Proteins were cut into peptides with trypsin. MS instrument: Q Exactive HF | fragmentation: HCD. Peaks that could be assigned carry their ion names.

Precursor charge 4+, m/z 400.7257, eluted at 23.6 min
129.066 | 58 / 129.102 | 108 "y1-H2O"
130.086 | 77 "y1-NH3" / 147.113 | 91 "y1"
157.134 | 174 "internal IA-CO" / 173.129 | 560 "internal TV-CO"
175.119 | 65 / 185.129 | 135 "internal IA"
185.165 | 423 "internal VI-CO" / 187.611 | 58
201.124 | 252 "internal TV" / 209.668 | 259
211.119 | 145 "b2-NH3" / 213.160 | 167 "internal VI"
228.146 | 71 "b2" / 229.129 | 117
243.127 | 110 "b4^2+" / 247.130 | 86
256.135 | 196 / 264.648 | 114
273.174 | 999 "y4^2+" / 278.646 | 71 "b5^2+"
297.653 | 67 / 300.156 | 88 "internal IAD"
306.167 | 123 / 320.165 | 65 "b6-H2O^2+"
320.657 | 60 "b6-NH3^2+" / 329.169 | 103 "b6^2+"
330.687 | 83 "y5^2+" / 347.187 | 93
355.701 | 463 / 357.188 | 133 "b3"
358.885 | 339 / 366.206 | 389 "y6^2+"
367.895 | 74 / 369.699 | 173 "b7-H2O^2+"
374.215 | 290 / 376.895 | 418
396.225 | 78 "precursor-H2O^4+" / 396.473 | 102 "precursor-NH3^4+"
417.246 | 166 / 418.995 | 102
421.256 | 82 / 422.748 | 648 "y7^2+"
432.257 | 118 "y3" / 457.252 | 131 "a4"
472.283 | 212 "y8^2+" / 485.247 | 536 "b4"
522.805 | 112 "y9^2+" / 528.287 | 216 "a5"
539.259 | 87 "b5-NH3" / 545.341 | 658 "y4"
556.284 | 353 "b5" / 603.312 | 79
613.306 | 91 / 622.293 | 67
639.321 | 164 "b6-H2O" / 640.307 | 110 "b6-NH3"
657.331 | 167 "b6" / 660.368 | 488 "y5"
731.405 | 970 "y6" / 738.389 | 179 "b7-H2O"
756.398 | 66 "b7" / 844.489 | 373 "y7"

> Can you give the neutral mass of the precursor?
1598.874 Da, found by subtracting 1.00728 from the m/z and multiplying the difference by 4.

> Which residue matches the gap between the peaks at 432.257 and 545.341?
Taking the difference yields 113.084, in agreement with leucine or isoleucine (L/I), residue mass 113.084.

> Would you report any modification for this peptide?
None.

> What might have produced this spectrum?
AREQATVIADIREK (99%)

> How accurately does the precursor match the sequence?
-0.2 ppm, based on a calculated m/z of 400.7258.

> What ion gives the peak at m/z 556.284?
The peak at m/z 556.284 is assigned to b5, which represents the first 5 residues (AREQA), charge 1+.

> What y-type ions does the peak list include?
y1, y3, y4, y5, y6, y7, y8 and y9.